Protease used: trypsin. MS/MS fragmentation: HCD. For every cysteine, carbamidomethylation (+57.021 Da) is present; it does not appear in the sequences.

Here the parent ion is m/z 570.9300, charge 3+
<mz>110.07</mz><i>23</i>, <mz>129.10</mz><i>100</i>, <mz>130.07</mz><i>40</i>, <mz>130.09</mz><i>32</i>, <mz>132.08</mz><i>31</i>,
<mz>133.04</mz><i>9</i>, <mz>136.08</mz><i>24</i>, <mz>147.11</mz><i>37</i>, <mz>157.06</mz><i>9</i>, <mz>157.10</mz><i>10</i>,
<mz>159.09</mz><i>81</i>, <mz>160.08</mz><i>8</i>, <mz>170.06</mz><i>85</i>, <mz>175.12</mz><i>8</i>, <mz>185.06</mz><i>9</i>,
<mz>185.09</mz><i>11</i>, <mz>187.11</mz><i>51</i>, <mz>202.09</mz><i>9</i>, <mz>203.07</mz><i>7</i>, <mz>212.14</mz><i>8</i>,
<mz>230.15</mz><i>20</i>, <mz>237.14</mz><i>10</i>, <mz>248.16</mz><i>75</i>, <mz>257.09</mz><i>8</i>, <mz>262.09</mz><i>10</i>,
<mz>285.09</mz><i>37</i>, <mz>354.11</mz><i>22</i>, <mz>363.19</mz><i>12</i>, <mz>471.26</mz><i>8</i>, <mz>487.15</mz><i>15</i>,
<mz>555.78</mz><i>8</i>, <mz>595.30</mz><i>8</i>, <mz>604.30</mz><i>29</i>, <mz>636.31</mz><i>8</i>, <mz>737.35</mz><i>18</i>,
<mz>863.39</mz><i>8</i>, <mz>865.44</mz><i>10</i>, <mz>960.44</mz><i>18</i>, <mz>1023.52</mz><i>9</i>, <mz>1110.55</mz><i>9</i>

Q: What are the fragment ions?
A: {"y1": 147.11, "y2": 248.16, "y3": 363.19, "y5": 636.31, "y6": 737.35, "y7": 865.44, "y9": 1023.52, "y10": 1110.55, "y10^2": 555.78, "y11^2": 604.30, "y1-18": 129.10, "y1-17": 130.09, "y2-18": 230.15, "y11-18^2": 595.30, "int PSGTK": 471.26, "imm C(cam)": 133.04, "imm W": 159.09}

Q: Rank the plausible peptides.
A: WDSDPSGTKTCIDTK - 90%

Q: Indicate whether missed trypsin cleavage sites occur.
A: Missed cleavage count: 1; located after K9.